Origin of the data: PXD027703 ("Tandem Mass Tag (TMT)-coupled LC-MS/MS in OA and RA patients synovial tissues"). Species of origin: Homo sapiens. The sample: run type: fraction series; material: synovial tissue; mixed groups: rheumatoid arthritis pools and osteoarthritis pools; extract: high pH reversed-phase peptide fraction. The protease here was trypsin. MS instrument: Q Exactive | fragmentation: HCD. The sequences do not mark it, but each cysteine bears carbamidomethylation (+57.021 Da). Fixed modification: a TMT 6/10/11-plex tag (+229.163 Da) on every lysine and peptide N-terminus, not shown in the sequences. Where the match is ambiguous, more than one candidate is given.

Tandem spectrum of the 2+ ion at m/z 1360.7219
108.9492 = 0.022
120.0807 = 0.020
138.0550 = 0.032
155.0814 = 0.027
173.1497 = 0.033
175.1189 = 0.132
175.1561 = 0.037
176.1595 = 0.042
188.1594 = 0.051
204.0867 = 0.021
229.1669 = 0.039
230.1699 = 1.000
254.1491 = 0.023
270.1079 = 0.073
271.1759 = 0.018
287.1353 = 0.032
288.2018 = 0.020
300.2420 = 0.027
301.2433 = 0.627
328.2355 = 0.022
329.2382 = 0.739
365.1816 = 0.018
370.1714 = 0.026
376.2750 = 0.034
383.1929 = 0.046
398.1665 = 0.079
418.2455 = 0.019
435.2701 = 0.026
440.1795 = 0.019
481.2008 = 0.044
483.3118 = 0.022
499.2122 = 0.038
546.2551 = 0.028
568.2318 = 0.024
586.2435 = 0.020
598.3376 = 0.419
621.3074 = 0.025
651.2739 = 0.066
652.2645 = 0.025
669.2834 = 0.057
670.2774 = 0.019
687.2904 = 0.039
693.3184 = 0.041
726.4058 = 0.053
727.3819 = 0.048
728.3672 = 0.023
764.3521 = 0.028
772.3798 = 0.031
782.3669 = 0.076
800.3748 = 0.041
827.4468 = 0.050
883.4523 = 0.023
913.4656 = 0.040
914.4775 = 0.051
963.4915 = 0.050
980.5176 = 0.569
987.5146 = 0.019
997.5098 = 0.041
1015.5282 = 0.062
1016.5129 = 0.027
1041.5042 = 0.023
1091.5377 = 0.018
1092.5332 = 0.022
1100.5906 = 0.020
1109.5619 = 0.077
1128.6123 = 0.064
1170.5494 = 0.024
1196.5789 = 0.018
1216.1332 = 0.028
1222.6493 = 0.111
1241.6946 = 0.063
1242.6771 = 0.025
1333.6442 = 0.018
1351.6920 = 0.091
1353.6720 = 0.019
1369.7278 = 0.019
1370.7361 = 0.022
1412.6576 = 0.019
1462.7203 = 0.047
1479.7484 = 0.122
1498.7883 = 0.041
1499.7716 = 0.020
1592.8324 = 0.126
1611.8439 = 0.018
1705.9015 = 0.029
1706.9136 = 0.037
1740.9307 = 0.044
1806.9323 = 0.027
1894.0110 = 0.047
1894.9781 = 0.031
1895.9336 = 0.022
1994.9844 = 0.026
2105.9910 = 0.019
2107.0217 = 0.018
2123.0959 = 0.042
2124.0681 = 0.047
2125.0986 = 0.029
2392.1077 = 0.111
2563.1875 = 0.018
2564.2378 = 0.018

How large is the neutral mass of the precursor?
The value is 2719.429 Da, the product of (m/z − 1.00728) and 2.

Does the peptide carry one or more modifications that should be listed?
No.

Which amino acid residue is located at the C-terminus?
It is arginine (R).

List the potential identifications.
1. VPGDQTSTIIQELEPGVEYFIR (prob. 99%)

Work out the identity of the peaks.
| m/z | ion |
|---|---|
| 175.12 | y(1) |
| 288.20 | y(2) |
| 435.27 | y(3) |
| 727.38 | y(5) |
| 883.45 | y(7) |
| 980.52 | y(8) |
| 1109.56 | y(9) |
| 1222.65 | y(10) |
| 1351.69 | y(11) |
| 1479.75 | y(12) |
| 1592.83 | y(13) |
| 1705.90 | y(14) |
| 1806.93 | y(15) |
| 1894.01 | y(16) |
| 329.24 | b(1) |
| 483.31 | b(3) |
| 598.34 | b(4) |
| 726.41 | b(5) |
| 827.45 | b(6) |
| 914.48 | b(7) |
| 1015.53 | b(8) |
| 1128.61 | b(9) |
| 1241.69 | b(10) |
| 1369.73 | b(11) |
| 1498.79 | b(12) |
| 1740.93 | b(14) |
| 1894.98 | b(16) |
| 2123.10 | b(18) |
| 271.18 | y(2)-NH3 |
| 418.25 | y(3)-NH3 |
| 963.49 | y(8)-NH3 |
| 1091.54 | y(9)-H2O |
| 1092.53 | y(9)-NH3 |
| 1462.72 | y(12)-NH3 |
| 997.51 | b(8)-H2O |
| 301.24 | a(1) |
| 155.08 | internal PG |
| 254.15 | internal PGV |
| 270.11 | internal PGD |
| 383.19 | internal EPGV |
| 398.17 | internal PGDQ |
| 440.18 | internal EYF |
| 499.21 | internal PGDQT |
| 546.26 | internal PGVEY |
| 586.24 | internal PGDQTS |
| 120.08 | imm(F) |
| 230.17 | cleaved tag |
| 1370.74 | b(11) iso1 |
| 1706.91 | y(14) iso1 |

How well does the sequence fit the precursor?
Computed m/z 1360.7209, giving +0.8 ppm error.